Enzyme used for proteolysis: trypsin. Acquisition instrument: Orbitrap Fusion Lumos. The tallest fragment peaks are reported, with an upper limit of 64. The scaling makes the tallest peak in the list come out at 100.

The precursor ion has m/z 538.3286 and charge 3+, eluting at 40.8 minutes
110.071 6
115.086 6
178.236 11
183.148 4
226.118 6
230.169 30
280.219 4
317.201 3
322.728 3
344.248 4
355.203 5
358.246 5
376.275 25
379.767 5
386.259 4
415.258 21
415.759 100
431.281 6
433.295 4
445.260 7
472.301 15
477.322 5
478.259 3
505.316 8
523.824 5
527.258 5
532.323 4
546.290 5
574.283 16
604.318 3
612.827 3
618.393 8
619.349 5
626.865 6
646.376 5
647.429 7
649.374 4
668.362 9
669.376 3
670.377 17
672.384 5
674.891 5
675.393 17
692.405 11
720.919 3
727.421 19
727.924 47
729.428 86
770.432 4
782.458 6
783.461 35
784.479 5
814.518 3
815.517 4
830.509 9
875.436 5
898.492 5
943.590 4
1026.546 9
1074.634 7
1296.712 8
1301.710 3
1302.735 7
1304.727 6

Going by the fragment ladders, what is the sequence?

For the precursor at m/z 538.3286 in charge state 3+, the neutral mass is 1611.964 Da.

The y series is read from the C-terminus and starts from water plus a proton (19.018):
y1 376.275: +357.257 = K(+229.16)
y3 670.377: +294.102 = possibly F + M(+15.99), or M + Y (order not shown)
y4 783.461: +113.084 = L/I
y5 898.492: +115.031 = D
y ion 1026.546: +128.054 = possibly Q, or A + G (order not shown)
End of the y ladder to MH+: 586.43 = K(+229.16) with the terminal +229.16

b ladder from the N-terminus, baseline proton = 1.007:
b ion 830.509: +829.502 = an unassigned stretch
b ion 943.590: +113.081 = L/I
b ion 1074.634: +131.044 = M
MH+ less water exceeds the last b ion by 520.33, corresponding to possibly K(+229.16) + Y (order not shown)

Joining the ladders at b 1074.634 and y 376.275: 163.07 = Y

From these steps alone: (tmt)-K(tmt)(128.054 Da)DLMYK(tmt). L = Leu or Ile.

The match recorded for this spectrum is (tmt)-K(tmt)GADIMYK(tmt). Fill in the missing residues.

Gap 128.054 -> GA (128.059)
Total: 1611.963 Da calculated, 1611.964 Da from the precursor.

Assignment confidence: 99%
Peak identities:
415.759 → b(4)++
783.461 → y(4)
230.169 → cleaved tag
376.275 → y(1)
670.377 → y(3)
472.301 → b(5)++
830.509 → b(4)
1026.546 → y(7)
1074.634 → b(6)
898.492 → y(5)
619.349 → b(7)++
358.246 → b(3)++
532.323 → parent-H2O+++
943.590 → b(5)
322.728 → b(2)++